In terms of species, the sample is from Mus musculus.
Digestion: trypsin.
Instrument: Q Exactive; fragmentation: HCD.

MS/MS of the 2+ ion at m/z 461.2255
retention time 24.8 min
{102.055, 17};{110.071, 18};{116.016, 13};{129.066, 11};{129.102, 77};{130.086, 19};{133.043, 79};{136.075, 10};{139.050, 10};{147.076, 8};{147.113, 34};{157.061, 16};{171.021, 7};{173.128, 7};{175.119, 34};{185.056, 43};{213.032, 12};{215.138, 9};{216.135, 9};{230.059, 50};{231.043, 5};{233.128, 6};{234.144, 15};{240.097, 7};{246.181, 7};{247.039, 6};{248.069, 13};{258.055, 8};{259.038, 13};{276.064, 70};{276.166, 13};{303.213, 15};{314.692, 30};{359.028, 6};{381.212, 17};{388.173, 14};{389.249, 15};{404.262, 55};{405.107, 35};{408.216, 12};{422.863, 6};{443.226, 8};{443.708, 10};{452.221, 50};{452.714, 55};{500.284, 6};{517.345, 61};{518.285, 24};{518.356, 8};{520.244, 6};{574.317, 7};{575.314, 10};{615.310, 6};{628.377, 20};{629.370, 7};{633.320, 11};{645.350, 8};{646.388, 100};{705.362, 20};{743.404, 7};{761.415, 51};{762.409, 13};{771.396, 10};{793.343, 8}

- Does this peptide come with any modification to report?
  Yes, it has carbamidomethylation on C1.

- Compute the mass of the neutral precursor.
  Neutral mass: 920.436 Da; formula: (m/z − 1.00728) × 2.

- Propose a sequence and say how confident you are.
  C(+57.02)DELTRK
ID confidence: 99%
Other contenders: none

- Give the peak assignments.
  [(102.055, "immonium E"), (129.102, "y(1)-H2O"), (130.086, "y(1)-NH3"), (133.043, "a(1)"), (147.113, "y(1)"), (215.138, "LT internal"), (248.069, "a(2)"), (258.055, "b(2)-H2O"), (276.064, "b(2)"), (303.213, "y(2)"), (314.692, "y(5)-H2O++"), (381.212, "y(6)++"), (388.173, "b(6)++"), (404.262, "y(3)"), (405.107, "b(3)"), (452.221, "prec-H2O++"), (452.714, "prec-NH3++"), (500.284, "ELTR internal"), (517.345, "y(4)"), (628.377, "y(5)-H2O"), (646.388, "y(5)"), (743.404, "y(6)-H2O"), (761.415, "y(6)")]

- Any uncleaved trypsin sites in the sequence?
  It contains 1, located after R6.